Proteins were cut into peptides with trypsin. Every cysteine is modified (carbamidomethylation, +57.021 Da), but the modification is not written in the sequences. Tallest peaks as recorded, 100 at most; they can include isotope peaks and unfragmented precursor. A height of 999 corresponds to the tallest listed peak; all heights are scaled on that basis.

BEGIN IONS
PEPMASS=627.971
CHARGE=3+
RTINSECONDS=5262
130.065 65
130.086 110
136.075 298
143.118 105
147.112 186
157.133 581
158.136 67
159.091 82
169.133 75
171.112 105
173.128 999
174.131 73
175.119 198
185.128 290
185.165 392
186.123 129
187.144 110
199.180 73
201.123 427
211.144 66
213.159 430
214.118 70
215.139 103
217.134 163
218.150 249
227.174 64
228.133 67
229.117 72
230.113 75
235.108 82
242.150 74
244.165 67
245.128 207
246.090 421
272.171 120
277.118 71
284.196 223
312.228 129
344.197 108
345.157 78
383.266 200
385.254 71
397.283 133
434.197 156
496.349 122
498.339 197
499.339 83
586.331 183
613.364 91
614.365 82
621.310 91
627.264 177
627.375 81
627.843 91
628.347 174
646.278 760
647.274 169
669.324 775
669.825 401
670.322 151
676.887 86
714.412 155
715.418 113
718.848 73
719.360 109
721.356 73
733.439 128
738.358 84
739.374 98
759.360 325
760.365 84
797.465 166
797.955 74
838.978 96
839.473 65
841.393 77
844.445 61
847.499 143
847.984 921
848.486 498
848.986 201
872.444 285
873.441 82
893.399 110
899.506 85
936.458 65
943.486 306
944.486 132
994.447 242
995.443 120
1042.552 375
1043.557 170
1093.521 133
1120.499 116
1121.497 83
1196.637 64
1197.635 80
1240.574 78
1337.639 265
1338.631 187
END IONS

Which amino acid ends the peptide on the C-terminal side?
K, that is, lysine.

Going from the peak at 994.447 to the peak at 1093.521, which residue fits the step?
The gap equals 99.074 and corresponds to valine (V), which has a residue mass of 99.068.

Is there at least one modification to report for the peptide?
Modifications to report: none.

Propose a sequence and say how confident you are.
SLMNVPFVTGDKEMDAK
Estimated probability: 90%

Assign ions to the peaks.
y1 at 147.112; y2 at 218.150; y6 at 721.356; y8 at 893.399; y9 at 994.447; y10 at 1093.521; y11 at 1240.574; y12 at 1337.639; y12++ at 669.324; y13++ at 718.848; y15++ at 841.393; b2 at 201.123; y1-NH3 at 130.086; a2 at 173.128; internal VPF at 344.197; internal MNV at 345.157; a2 isotope at 174.131; y12++ isotope at 669.825; y12++ 2nd isotope at 670.322; y9 isotope at 995.443; y12 isotope at 1338.631

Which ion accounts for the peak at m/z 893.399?
For m/z 893.399, the assignment is y8: the last 8 residues (GDKEMDAK), charge 1+.

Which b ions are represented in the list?
b2.

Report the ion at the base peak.
The peak at m/z 173.128 is a2: the first 2 residues (SL), charge 1+, minus CO.